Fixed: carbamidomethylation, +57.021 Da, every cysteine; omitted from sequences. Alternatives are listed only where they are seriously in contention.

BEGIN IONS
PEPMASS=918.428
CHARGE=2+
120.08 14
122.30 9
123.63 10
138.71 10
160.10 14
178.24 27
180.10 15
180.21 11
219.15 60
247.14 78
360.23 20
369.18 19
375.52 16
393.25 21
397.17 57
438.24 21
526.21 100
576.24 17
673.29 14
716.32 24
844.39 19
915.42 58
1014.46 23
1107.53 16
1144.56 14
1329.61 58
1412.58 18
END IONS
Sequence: VFIM[Oxidation]GEEVAQYDGAYK
Match probability: 0.90
Modifications: oxidation on M4
Matched intensity: 46%
Bond coverage: 7 of 15
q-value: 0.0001
Source protein: Pyruvate dehydrogenase E1 component subunit beta (LOC113496524, A0A7E5VTA1)
Residues: 53-68
Matched peaks:
120.08  F immonium
219.15  a2
247.14  b2
360.23  b3
438.24  y4
716.32  y6
844.39  y7
915.42  y8
1329.61  y12

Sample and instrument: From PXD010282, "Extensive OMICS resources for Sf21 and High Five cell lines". Species listed for the study: Spodoptera frugiperda and Trichoplusia ni. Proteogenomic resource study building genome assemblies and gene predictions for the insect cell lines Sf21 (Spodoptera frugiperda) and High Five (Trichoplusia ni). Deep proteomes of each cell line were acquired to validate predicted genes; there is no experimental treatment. Recorded for this sample: strain: High Five; material: cells; extract: tryptic peptides, high pH reversed-phase prefractionated; method: MaxQuant Andromeda peak list, HCD FTMS. Cleavage enzyme: trypsin. Peaks come from MaxQuant's processed lists, in which most multiply charged fragments are given as 1+.